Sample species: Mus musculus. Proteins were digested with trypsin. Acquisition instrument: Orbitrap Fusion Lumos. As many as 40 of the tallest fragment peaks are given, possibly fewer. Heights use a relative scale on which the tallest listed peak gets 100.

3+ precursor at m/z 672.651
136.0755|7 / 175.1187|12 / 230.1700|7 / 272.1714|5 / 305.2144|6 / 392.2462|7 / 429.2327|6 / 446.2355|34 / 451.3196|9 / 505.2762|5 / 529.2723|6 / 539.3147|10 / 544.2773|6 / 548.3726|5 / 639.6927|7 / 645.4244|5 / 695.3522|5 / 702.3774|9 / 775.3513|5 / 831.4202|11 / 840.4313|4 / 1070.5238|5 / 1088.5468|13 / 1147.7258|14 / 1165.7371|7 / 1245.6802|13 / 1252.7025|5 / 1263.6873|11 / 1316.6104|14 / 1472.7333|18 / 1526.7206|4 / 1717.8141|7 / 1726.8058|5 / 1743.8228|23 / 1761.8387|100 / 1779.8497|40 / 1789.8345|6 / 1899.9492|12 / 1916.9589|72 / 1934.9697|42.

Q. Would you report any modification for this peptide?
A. Yes (a TMTpro tag on the N-terminus and phosphorylation on T10).

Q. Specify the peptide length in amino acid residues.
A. 14 residues long.

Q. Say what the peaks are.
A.
175.12 y1
446.24 y4
392.25 b1
539.31 b2
702.38 b3
831.42 b4
695.35 b9 2+
529.27 y5-H3PO4
429.23 y8-H3PO4 2+
544.28 y10-H3PO4 2+
1526.72 y13-H3PO4
1472.73 b10-H3PO4
136.08 Imm-Y
305.21 whole tag

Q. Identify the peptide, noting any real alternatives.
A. [TMTpro]-SFYETETART[Phospho]PSSR
How sure: 0.98
Alternative assignments: none

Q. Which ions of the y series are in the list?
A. y1 and y4.